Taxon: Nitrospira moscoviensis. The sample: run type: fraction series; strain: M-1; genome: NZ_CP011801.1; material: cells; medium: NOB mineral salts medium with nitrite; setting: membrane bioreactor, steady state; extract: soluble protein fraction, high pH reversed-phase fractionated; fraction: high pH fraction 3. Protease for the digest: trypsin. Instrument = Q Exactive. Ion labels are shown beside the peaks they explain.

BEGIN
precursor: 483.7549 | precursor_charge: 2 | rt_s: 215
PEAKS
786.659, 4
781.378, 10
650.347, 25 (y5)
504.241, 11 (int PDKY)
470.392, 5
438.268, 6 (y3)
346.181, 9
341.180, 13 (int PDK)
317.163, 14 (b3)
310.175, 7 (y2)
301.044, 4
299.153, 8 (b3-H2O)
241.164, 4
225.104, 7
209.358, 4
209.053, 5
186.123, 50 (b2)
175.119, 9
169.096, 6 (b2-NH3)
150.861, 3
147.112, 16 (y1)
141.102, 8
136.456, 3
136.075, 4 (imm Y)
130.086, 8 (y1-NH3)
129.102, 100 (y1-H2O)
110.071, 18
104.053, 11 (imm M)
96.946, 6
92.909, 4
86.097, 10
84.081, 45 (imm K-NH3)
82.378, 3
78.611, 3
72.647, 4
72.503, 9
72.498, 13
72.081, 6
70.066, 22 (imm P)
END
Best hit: GKMPDKYK
Match probability: 0.99
Formula: C43H71N11O12S
Theoretical neutral mass: 965.5004 Da
Intensity explained: 69%
Bond coverage: 5 of 7
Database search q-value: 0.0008
Protein: Putative Monoheme cytochrome c (NITMOv2_0733, A0A0K2G8I5)
Residues: 229-236
Taxon: Nitrospira moscoviensis
Neutral mass: 965.495 Da
Residues the ladder does not order: G1-K2, P4-D5